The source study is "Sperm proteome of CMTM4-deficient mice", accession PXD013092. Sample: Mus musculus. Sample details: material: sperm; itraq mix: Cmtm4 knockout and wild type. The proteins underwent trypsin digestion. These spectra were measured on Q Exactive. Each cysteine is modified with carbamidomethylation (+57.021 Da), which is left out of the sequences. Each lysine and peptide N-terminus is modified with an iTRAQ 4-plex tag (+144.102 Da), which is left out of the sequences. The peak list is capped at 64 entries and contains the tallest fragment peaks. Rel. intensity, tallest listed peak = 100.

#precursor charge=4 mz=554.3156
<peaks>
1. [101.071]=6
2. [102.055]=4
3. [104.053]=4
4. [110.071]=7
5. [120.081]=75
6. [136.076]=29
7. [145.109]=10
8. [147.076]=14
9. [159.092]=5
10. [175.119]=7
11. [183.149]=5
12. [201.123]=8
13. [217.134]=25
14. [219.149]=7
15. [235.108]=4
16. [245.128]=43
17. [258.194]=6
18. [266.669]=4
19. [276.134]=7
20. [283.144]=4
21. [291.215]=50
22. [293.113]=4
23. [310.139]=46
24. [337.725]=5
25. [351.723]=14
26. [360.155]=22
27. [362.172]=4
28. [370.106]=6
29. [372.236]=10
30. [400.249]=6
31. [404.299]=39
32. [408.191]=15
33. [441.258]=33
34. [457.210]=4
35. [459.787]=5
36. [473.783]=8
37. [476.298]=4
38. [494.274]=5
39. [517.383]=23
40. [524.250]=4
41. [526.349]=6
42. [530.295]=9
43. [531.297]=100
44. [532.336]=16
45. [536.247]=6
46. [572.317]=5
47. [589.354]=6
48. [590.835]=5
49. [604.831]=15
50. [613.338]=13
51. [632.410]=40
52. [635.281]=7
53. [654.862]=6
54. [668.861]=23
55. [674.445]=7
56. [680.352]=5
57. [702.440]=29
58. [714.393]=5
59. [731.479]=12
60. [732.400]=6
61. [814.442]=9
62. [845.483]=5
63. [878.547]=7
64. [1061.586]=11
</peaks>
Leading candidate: KN[Deamidated]GIPFDFQFVDLLK, confident, 99%
Calculated monoisotopic mass: 2213.2462 Da | Precursor error: -5.8 ppm | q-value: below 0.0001 | Observed mass: 2213.233 Da | Stretches of unproven order: K1-N2
Matched peaks:
  101.071 Imm-Q
  120.081 Imm-F
  145.109 cleaved tag
  217.134 int PF-CO
  245.128 int PF
  266.669 b2(2+)
  276.134 int FQ
  291.215 y1
  351.723 b4(2+)
  360.155 int PFD
  362.172 int FVD
  400.249 b5(2+)
  404.299 y2
  473.783 b6(2+)
  517.383 y3
  531.297 b7(2+)
  532.336 b2
  589.354 b3
  604.831 b8(2+)
  632.410 y4
  635.281 int PFDFQ
  668.861 b9(2+)
  674.445 a4
  702.440 b4
  731.479 y5
  878.547 y6
  1061.586 b7